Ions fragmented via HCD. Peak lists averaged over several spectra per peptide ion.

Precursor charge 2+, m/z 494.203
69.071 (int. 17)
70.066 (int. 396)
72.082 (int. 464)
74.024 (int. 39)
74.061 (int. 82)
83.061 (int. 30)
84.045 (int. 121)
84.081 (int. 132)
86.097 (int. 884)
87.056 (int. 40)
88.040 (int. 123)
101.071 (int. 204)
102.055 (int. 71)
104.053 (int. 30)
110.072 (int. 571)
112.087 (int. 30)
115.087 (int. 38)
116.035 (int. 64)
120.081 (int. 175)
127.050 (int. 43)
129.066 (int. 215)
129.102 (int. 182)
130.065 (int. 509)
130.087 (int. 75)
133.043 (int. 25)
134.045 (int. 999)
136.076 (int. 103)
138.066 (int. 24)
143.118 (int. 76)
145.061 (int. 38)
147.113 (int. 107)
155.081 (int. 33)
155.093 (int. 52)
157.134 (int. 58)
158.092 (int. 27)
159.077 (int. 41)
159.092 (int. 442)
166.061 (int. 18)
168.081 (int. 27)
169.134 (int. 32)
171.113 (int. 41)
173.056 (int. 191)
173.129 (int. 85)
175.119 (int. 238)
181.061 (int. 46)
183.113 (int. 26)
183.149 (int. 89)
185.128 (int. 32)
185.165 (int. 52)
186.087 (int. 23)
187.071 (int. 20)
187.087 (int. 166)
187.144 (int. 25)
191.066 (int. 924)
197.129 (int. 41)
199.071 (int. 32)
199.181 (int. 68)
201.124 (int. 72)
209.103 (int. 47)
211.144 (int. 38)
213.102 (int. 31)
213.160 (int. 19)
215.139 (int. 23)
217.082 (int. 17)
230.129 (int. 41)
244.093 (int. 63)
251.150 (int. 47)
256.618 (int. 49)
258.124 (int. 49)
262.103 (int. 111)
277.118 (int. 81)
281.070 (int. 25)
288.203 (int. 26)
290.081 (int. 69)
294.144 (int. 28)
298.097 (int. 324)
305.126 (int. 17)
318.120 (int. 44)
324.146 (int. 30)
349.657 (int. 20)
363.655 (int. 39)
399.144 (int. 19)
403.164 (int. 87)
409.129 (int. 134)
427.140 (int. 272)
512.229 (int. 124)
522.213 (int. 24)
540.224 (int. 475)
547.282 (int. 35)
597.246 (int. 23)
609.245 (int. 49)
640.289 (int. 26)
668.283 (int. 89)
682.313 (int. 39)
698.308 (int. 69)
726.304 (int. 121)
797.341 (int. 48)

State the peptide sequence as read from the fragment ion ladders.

The 2+ precursor ion, m/z 494.203, has neutral mass 986.391 Da.

For the y series, read from the C-terminus and start from water plus a proton (19.018):
y1 134.045: +115.027 = D
y2 191.066: +57.021 = G
y3 262.103: +71.037 = A
The whole peptide (MH+) lies 725.30 above the last y ion, matching a stretch of undetermined residues

b-ion ladder, read starting at the N-terminus, from a single proton (1.007):
b? 298.097: +297.090 = a stretch of undetermined residues
b? 427.140: +129.043 = E
b? 540.224: +113.084 = L/I
b? 726.304: +186.080 = W
b? 797.341: +71.037 = A
MH+ less water exceeds the last b ion by 172.05, corresponding to a gap that fits D + G (order open)

Combined: {297.090}ELWAGD. These steps give only the mass of each gap. I and L are not distinguished.

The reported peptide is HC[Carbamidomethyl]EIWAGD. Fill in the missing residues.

HC[Carbamidomethyl] accounts for the 297.090 gap (calc. 297.090).
Calculated mass 986.392 Da; observed 986.391 Da.

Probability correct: 0.99
Fragment ions: imm(E-H2O) = 84.045 | imm(L/I) = 86.097 | imm(D) = 88.040 | internal AG-CO = 101.071 | imm(E) = 102.055 | imm(H) = 110.072 | y1-H2O = 116.035 | internal AG = 129.066 | imm(C(cam)) = 133.043 | y1 = 134.045 | imm(W) = 159.092 | y2-H2O = 173.056 | y2 = 191.066 | internal WA-CO = 230.129 | y3-H2O = 244.093 | internal WA = 258.124 | y3 = 262.103 | internal C[Carbamidomethyl]E = 290.081 | b2 = 298.097 | b5^2 = 363.655 | a3 = 399.144 | internal C[Carbamidomethyl]EI = 403.164 | b3-H2O = 409.129 | b3 = 427.140 | a4 = 512.229 | b4-H2O = 522.213 | b4 = 540.224 | a5 = 698.308 | b5 = 726.304 | b6 = 797.341